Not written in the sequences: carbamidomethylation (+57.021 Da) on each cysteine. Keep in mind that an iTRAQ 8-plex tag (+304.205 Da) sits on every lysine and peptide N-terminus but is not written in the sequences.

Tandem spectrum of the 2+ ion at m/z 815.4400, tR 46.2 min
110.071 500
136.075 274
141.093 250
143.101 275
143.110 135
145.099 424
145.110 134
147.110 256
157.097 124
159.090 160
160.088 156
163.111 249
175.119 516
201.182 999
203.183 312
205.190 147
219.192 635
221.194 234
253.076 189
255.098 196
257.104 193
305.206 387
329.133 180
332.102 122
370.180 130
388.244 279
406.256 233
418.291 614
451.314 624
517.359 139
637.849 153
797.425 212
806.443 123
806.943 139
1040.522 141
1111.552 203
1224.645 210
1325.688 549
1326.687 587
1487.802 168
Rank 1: TIANEFLAYQR
Reliability: very likely, 90%
PTMs: only the fixed ones; Elemental formula: C67[13C]7H116N19[15N]O21; Theoretical neutral mass: 1628.8829 Da; Mass error: -10.7 ppm; Explained intensity: 18%; Bond coverage: 5 of 10; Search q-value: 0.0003; Protein match: Sodium/nucleoside cotransporter (C7M84_006401, A0A423TFF1); Protein positions: 505-515
Identified fragments: y1 (175.119), y6 (797.425), y8 (1040.522), y9 (1111.552), y10 (1224.645), b1 (406.256), precursor-H2O++ (806.443), precursor-NH3++ (806.943), immonium Y (136.075)

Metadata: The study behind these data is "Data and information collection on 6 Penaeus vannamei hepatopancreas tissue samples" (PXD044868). The sample under study is from Penaeus vannamei. enzyme=trypsin. Measured on Q Exactive HF.